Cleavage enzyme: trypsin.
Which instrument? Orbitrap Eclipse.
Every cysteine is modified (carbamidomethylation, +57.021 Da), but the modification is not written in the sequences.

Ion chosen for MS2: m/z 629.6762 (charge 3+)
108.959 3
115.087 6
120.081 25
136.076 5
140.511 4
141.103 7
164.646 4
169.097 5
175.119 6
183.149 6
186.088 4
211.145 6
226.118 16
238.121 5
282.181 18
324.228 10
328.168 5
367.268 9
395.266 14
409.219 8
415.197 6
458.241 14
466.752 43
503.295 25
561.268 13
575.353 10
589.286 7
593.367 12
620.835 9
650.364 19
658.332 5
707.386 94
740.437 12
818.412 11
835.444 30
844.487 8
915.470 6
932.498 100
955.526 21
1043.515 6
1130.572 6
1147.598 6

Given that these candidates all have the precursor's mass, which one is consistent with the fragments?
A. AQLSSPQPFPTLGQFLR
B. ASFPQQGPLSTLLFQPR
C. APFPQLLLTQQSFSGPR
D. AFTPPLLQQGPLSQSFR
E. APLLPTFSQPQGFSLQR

Answer: E, APLLPTFSQPQGFSLQR.

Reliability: 99%
Assignments: 175.12 -> y_1, 503.30 -> y_4, 650.36 -> y_5, 707.39 -> y_6, 835.44 -> y_7, 932.50 -> y_8, 466.75 -> y_8 2+, 1147.60 -> y_10, 169.10 -> b_2, 282.18 -> b_3, 395.27 -> b_4, 593.37 -> b_6, 740.44 -> b_7, 955.53 -> b_9, 818.41 -> y_7-NH3, 409.22 -> y_7-H2O 2+, 915.47 -> y_8-NH3, 458.24 -> y_8-NH3 2+, 575.35 -> b_6-H2O, 141.10 -> a_2, 367.27 -> a_4, 183.15 -> int PL-CO, 186.09 -> int QG, 211.15 -> int PL, 226.12 -> int QP, 324.23 -> int PLL, 561.27 -> int PTFSQ, 120.08 -> imm. F